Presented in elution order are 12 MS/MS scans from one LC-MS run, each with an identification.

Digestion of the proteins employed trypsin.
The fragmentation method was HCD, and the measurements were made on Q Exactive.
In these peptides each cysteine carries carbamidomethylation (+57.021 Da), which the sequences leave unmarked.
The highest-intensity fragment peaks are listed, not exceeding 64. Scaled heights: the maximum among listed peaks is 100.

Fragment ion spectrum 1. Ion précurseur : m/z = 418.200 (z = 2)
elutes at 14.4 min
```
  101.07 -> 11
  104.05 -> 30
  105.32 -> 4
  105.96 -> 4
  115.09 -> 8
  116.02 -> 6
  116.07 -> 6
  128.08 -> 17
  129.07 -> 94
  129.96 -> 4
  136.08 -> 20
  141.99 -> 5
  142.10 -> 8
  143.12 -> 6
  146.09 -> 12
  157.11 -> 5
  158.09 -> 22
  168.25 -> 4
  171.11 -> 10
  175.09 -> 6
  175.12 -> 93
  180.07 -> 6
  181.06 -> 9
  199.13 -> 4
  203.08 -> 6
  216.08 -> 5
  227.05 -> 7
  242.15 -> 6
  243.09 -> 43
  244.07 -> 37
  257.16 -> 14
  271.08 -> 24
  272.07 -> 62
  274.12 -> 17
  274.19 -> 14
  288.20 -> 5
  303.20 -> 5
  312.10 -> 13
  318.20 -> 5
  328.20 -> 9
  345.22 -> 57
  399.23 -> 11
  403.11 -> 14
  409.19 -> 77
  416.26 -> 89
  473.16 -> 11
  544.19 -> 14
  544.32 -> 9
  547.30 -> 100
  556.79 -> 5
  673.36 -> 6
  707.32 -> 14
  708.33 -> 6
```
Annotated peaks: y1 +R = 175.12, y2 +V = 274.19, y3 +A = 345.22, y4 +A = 416.26, y5 +M = 547.30, y1-H2O = 157.11, y1-NH3 = 158.09, y2-NH3 = 257.16, y3-NH3 = 328.20, y4-NH3 = 399.23, b2-H2O = 271.08, b2-NH3 = 272.07, b3-NH3 = 403.11, b4-H2O = 473.16, b5-H2O = 544.19, a1 = 101.07, parent-H2O++ = 409.19, int AV-CO = 143.12, int AV = 171.11, int MA-CO = 175.09, int MA = 203.08, int AAV = 242.15, int MAA = 274.12, imm(M) = 104.05
Peptide call: QCMAAVR (very high)

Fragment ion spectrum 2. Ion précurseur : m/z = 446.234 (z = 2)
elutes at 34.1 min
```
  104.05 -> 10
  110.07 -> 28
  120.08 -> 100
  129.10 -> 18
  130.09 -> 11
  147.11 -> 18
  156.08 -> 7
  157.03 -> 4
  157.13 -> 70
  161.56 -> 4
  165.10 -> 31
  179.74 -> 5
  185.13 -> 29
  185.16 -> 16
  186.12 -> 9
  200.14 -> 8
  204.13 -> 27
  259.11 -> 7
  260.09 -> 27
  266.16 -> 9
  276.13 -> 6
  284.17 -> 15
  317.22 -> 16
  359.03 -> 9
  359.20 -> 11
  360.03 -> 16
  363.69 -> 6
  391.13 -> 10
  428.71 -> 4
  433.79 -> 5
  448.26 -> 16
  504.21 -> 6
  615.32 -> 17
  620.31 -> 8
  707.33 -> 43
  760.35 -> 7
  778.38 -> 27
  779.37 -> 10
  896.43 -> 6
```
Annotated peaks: y1 +K = 147.11, y2 +G = 204.13, y3 +L = 317.22, y4 +M = 448.26, y6 +GD = 620.31, y7 +S = 707.33, y8 +A = 778.38, b2 +IA = 185.13, y1-H2O = 129.10, y1-NH3 = 130.09, y2-H2O = 186.12, a2 = 157.13, int SGD = 260.09, int SGDM = 391.13, imm(M) = 104.05
Peptide call: IASGDMLGK (very high)

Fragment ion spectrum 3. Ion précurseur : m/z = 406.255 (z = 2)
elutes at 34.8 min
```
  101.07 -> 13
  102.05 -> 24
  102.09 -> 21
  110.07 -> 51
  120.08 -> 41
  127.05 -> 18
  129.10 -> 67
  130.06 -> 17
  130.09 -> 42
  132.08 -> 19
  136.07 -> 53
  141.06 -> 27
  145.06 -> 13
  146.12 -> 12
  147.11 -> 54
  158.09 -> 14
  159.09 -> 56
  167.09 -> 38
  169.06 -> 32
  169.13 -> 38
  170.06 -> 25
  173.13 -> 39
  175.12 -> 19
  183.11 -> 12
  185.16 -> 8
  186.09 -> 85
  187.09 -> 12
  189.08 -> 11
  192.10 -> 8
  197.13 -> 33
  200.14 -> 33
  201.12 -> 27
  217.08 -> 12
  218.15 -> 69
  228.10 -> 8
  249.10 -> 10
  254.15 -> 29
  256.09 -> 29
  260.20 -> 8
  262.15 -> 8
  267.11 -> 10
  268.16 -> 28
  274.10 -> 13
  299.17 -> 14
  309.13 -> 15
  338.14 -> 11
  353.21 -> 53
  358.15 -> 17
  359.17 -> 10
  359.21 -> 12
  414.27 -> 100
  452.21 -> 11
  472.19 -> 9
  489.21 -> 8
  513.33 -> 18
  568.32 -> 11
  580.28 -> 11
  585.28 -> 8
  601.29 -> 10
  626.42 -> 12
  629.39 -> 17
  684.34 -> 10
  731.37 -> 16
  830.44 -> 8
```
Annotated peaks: y1 +K = 147.11, y2 +A = 218.15, y4 +PV = 414.27, y5 +V = 513.33, y6 +L = 626.42, b2 +AN = 186.09, b3 +L = 299.17, y1-H2O = 129.10, y1-NH3 = 130.09, y2-H2O = 200.14, y2-NH3 = 201.12, b2-NH3 = 169.06, a2 = 158.09, int PVA = 268.16
Peptide call: ANLVPVAK (very high)

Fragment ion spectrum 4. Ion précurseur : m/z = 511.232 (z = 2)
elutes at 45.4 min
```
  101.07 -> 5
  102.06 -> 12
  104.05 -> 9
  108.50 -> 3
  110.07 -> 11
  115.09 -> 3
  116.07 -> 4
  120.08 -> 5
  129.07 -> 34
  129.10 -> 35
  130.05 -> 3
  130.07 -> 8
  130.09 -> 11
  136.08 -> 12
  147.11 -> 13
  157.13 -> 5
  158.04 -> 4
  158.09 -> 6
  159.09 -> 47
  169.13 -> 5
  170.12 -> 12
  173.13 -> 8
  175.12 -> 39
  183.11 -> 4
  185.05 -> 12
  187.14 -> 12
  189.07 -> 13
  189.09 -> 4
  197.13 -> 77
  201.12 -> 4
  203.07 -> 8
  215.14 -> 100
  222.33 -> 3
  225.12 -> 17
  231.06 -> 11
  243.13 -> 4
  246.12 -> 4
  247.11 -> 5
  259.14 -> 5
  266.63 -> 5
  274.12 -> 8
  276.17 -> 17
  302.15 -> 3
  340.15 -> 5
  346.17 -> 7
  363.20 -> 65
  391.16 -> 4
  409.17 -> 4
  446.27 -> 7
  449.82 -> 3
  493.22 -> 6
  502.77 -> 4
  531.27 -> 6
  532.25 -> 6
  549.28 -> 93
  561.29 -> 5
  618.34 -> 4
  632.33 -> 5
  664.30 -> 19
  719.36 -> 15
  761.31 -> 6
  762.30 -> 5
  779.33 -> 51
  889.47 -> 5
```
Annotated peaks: y1 +R = 175.12, y2 +T = 276.17, y3 +S = 363.20, y4 +W = 549.28, y5 +D = 664.30, y6 +D = 779.33, b2 +EI = 243.13, y1-NH3 = 158.09, y2-NH3 = 259.14, y3-NH3 = 346.17, y4-H2O = 531.27, y4-NH3 = 532.25, y4-NH3++ = 266.63, y6-NH3 = 762.30, b2-H2O = 225.12, b3-H2O = 340.15, a1 = 102.06, a2 = 215.14, int ST = 189.09, int DD-CO = 203.07, int DD = 231.06, int WS-CO = 246.12, int WS = 274.12, imm(W) = 159.09
Peptide call: EIDDWSTR (very high)

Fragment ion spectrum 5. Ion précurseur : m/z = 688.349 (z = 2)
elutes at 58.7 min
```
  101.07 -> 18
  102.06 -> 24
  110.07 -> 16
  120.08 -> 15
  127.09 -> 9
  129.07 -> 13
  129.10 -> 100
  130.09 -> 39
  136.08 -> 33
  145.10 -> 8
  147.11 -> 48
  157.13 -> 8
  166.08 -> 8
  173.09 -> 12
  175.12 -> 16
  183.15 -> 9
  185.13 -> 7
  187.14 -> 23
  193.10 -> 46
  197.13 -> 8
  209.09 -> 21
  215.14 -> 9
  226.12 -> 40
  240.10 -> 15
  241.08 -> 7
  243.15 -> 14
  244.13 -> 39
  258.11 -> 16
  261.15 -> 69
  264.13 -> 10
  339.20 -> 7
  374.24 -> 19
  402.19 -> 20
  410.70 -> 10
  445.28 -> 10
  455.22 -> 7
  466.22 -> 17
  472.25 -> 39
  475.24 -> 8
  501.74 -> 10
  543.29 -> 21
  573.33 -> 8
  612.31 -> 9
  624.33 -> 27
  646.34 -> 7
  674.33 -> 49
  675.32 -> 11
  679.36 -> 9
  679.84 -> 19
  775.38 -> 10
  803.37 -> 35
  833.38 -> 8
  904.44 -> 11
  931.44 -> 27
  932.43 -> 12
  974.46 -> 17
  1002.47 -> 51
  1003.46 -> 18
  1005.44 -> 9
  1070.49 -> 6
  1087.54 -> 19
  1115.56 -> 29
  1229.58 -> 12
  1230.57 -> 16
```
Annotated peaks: y1 +K = 147.11, y2 +N = 261.15, y3 +L = 374.24, y4 +A = 445.28, y5 +Q = 573.33, y8 +AME = 904.44, b4 = 472.25, b5 +A = 543.29, b6 +M = 674.33, b7 +E = 803.37, b7++ = 402.19, b8 +Q = 931.44, b8++ = 466.22, b9 +A = 1002.47, b9++ = 501.74, b10 +L = 1115.56, b11 +N = 1229.58, y1-H2O = 129.10, y1-NH3 = 130.09, y2-H2O = 243.15, y2-NH3 = 244.13, b4-NH3 = 455.22, parent-NH3++ = 679.84, int AL-CO = 157.13, int AL = 185.13, int EQ-H2O = 240.10, int EQ = 258.11, imm(Q) = 101.07, imm(E) = 102.06, b11 isotope = 1230.57
Peptide call: RISDAMEQALNK (very high)

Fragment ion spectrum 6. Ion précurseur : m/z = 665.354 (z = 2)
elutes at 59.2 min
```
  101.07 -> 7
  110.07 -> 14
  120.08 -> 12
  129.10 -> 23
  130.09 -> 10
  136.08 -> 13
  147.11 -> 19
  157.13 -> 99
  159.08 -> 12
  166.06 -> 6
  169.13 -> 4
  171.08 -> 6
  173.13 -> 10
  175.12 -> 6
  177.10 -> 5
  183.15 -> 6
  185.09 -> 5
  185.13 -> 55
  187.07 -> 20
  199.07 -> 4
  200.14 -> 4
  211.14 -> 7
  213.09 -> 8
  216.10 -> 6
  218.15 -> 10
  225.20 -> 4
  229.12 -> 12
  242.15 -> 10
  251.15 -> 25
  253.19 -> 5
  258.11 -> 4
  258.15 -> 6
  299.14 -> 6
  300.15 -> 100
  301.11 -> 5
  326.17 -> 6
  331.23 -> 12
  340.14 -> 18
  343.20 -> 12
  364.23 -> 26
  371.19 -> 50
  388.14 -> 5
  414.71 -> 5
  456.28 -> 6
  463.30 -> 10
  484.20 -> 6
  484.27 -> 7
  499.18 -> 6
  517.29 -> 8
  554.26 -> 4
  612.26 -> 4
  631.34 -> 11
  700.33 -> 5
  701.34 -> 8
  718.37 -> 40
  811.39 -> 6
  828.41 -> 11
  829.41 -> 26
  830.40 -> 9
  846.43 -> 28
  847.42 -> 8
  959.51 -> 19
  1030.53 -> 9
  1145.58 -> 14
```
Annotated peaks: y1 +K = 147.11, y2 +A = 218.15, y3 +L = 331.23, y5 +GE = 517.29, y6 +N = 631.34, y7 +S = 718.37, y8 +Q = 846.43, y9 +L = 959.51, y11 +DA = 1145.58, b2 +AL = 185.13, b3 +D = 300.15, b4 +A = 371.19, b5 +L = 484.27, y1-H2O = 129.10, y1-NH3 = 130.09, y2-H2O = 200.14, y7-NH3 = 701.34, y8-H2O = 828.41, y8-NH3 = 829.41, y8-H2O++ = 414.71, a2 = 157.13, a4 = 343.20, int DA-CO = 159.08, int DA = 187.07, int QS = 216.10, int LD = 229.12, int LQ = 242.15, int NGE = 301.11, int SNGE = 388.14, imm(Q) = 101.07
Peptide call: ALDALQSNGELAK (very high)

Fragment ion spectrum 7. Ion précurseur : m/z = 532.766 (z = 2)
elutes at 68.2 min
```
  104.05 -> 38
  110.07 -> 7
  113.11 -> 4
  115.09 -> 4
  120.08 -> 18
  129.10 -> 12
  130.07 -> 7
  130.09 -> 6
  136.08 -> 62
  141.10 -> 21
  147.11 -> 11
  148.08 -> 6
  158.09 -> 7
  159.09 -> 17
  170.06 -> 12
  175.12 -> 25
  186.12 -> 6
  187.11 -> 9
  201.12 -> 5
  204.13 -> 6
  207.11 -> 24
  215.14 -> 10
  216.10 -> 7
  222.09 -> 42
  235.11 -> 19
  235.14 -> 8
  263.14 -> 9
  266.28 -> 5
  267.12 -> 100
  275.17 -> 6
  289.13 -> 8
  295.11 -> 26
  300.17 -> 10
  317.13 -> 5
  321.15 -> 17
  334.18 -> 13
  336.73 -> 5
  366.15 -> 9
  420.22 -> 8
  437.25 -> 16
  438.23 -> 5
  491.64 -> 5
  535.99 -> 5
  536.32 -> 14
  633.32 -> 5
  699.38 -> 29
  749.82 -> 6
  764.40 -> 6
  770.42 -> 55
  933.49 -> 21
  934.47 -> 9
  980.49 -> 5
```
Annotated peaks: y1 +R = 175.12, y3 +VY = 437.25, y4 +V = 536.32, y5 +Y = 699.38, y6 +A = 770.42, y7 +Y = 933.49, b2 +MY = 295.11, b3 +A = 366.15, y1-NH3 = 158.09, y2-NH3 = 321.15, y3-NH3 = 420.22, a2 = 267.12, int YA-CO = 207.11, int YA = 235.11, int YV-CO = 235.14, int YV = 263.14, int AYV = 334.18, imm(M) = 104.05, imm(Y) = 136.08
Peptide call: MYAYVVYR (very high)

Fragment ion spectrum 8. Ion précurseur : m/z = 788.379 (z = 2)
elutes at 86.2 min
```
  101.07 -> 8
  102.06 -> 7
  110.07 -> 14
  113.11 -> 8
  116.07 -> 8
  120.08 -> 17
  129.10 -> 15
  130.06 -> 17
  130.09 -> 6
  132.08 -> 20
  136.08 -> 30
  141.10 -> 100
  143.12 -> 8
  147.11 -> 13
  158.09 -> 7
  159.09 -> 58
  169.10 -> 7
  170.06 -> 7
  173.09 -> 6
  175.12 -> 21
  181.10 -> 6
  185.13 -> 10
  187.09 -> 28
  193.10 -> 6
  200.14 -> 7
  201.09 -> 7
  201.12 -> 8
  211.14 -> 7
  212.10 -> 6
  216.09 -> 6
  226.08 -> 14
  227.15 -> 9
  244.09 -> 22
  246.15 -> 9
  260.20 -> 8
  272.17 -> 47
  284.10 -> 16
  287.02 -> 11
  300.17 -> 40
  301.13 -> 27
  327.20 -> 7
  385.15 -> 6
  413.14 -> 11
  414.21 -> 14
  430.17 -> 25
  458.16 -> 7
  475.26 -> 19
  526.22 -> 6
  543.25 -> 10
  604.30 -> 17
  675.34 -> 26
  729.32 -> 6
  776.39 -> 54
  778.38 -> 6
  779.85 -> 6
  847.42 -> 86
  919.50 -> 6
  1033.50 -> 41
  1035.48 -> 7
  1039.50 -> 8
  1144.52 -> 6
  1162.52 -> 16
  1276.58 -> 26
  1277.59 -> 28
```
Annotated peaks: y1 +R = 175.12, y2 +A = 246.15, y4 +QT = 475.26, y5 +E = 604.30, y6 +A = 675.34, y7 +T = 776.39, y8 +A = 847.42, y9 +W = 1033.50, y11 +NE = 1276.58, b2 +IW = 300.17, b3 +N = 414.21, b4 +E = 543.25, y1-NH3 = 158.09, a2 = 272.17, int AT = 173.09, int AE = 201.09, int NE-CO = 216.09, int NE-H2O = 226.08, int NE = 244.09, int WN = 301.13, int WNE = 430.17, imm(Q) = 101.07, imm(E) = 102.06, imm(W) = 159.09, y11 isotope = 1277.59
Peptide call: IWNEWATAEQTAR (very high)

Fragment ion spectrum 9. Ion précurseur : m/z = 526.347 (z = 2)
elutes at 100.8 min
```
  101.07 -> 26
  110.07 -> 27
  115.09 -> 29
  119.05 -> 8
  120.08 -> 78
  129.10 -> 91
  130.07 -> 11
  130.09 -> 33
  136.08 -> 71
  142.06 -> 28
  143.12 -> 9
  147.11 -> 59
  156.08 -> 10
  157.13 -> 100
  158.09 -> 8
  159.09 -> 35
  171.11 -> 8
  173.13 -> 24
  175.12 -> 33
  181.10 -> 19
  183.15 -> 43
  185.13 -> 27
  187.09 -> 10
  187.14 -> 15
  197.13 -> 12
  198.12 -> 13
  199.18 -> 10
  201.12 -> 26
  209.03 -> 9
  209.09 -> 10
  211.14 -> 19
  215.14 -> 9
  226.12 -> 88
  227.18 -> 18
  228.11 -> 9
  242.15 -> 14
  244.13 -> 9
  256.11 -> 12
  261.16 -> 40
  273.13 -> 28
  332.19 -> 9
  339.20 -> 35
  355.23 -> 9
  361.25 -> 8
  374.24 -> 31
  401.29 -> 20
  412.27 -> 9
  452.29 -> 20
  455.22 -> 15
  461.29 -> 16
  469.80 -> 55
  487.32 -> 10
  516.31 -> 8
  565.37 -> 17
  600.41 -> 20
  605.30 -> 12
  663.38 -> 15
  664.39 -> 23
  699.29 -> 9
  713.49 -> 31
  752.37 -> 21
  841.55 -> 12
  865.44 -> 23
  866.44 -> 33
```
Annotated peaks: y1 +K = 147.11, y2 +N = 261.16, y3 +L = 374.24, y4 +I = 487.32, y5 +L = 600.41, y6 +I = 713.49, y7 +Q = 841.55, y8++ +P = 469.80, b2 +LP = 211.14, b3 +Q = 339.20, b4 +I = 452.29, b5 +L = 565.37, y1-H2O = 129.10, y1-NH3 = 130.09, y2-NH3 = 244.13, y8-NH3++ = 461.29, a2 = 183.15, int QIL = 355.23, imm(Q) = 101.07
Peptide call: LPQILILNK (very high)

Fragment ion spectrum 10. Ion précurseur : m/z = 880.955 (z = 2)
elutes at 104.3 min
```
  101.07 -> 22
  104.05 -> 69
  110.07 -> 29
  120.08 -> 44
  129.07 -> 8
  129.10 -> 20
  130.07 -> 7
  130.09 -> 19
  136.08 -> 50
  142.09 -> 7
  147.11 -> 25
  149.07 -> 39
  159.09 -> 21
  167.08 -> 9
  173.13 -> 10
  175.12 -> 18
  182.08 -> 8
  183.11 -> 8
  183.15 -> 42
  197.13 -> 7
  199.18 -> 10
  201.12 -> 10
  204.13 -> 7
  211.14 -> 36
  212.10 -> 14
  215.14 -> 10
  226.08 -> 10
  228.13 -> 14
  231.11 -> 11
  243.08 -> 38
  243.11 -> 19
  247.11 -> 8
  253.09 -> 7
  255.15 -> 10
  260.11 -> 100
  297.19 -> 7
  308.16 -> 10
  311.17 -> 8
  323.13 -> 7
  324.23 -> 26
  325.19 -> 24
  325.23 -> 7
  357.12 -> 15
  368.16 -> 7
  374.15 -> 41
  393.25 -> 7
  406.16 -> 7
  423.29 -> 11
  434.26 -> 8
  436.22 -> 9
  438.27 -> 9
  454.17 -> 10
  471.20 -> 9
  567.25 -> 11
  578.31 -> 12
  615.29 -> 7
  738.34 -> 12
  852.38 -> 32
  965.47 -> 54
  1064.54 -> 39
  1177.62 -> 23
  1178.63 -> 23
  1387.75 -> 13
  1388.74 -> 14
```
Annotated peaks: y1 +K = 147.11, y4 +SSI = 434.26, y6 +GS = 578.31, y7 +C = 738.34, y8 +N = 852.38, y9 +L = 965.47, y10 +V = 1064.54, y11 +L = 1177.62, y13 +PI = 1387.75, b2 +MQ = 260.11, b3 +N = 374.15, b4 +P = 471.20, y1-H2O = 129.10, y1-NH3 = 130.09, b2-NH3 = 243.08, b3-NH3 = 357.12, b4-NH3 = 454.17, b5-NH3 = 567.25, int SI-CO = 173.13, int SI-H2O = 183.11, int PI-CO = 183.15, int SI = 201.12, int PI = 211.14, int NP = 212.10, int LN = 228.13, int QN = 243.11, int PIL = 324.23, int NPI = 325.19, int PILV = 423.29, int NPIL = 438.27, imm(Q) = 101.07, imm(M) = 104.05, y11 isotope = 1178.63, y13 isotope = 1388.74
Peptide call: MQNPILVLNCGSSSIK (very high)

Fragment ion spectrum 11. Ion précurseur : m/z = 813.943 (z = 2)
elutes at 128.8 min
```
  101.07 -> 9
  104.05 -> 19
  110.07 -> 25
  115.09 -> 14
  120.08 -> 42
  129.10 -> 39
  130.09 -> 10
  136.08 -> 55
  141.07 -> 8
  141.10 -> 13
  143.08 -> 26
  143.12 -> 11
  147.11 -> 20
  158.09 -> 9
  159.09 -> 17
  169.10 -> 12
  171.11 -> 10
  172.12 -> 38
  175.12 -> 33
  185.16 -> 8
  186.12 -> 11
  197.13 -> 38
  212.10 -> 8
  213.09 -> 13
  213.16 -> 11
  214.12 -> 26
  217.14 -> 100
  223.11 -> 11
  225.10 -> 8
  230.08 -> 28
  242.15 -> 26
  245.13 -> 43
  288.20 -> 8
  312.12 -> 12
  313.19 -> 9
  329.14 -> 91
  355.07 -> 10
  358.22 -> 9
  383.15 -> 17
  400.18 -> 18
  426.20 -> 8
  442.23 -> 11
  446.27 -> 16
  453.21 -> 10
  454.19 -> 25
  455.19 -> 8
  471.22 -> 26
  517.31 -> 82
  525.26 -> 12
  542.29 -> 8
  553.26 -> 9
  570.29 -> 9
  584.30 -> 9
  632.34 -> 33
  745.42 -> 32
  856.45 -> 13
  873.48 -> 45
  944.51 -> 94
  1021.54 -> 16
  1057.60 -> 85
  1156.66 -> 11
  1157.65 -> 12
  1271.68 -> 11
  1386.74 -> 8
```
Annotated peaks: y1 +R = 175.12, y2 +L = 288.20, y4 +GT = 446.27, y5 +A = 517.31, y6 +D = 632.34, y7 +L = 745.42, y8 +Q = 873.48, y9 +A = 944.51, y10 +L = 1057.60, y11 +V = 1156.66, y12 +D = 1271.68, b2 +AA = 143.08, b3 +V = 242.15, b5 +ND = 471.22, b6 +V = 570.29, y1-NH3 = 158.09, y8-NH3 = 856.45, b5-H2O = 453.21, b5-NH3 = 454.19, b6-NH3 = 553.26, a2 = 115.09, a6 = 542.29, int AV-CO = 143.12, int AV = 171.11, int VL-CO = 185.16, int VN-CO = 186.12, int VL = 213.16, int VN = 214.12, int ND = 230.08, int LAQ = 313.19, int VND = 329.14, int AVND = 400.18, int NDVL = 442.23, imm(Q) = 101.07, y11 isotope = 1157.65
Peptide call: AAVNDVLAQLDAGTLR (very high)

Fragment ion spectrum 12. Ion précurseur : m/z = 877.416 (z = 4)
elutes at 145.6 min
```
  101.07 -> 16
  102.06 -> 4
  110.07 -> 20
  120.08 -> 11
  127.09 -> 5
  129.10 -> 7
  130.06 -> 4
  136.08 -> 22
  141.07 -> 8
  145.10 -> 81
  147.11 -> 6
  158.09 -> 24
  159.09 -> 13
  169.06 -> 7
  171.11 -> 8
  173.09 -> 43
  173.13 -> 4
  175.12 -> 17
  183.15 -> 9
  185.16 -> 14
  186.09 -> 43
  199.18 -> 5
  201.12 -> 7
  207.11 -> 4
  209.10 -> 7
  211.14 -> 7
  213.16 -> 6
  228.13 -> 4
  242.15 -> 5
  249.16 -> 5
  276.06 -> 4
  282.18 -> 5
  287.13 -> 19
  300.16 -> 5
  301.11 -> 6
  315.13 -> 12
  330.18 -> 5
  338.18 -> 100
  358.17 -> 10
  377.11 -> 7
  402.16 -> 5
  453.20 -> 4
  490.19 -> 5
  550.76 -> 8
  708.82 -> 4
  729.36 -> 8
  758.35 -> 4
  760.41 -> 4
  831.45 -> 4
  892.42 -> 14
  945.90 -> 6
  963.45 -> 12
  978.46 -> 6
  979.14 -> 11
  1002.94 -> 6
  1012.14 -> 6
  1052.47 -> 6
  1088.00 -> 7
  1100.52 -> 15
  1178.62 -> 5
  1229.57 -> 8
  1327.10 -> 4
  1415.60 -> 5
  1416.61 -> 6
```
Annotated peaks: y1 +R = 175.12, y2 +Y = 338.18, y3 +D = 453.20, y5 +YI = 729.36, y6 +Y = 892.42, y7 +A = 963.45, y8 +H = 1100.52, y8++ = 550.76, y9 +E = 1229.57, y14++ = 945.90, y18+++ = 758.35, y24+++ = 978.46, b2 +TA = 173.09, b3 +N = 287.13, b4 +A = 358.17, y1-NH3 = 158.09, a2 = 145.10, a4 = 330.18, int VA = 171.11, int PL-CO = 183.15, int VL-CO = 185.16, int AN = 186.09, int AH = 209.10, int PL = 211.14, int VL = 213.16, int QV = 228.13, int CD = 276.06, int PLA = 282.18, int NAD = 301.11, int TCD = 377.11, int NADT = 402.16, int LTCD = 490.19, imm(Q) = 101.07, imm(E) = 102.06, imm(H) = 110.07, imm(Y) = 136.08, imm(W) = 159.09
Peptide call: TANADTPLAHNQVAVLTCDVWEHAYYIDYR (very high)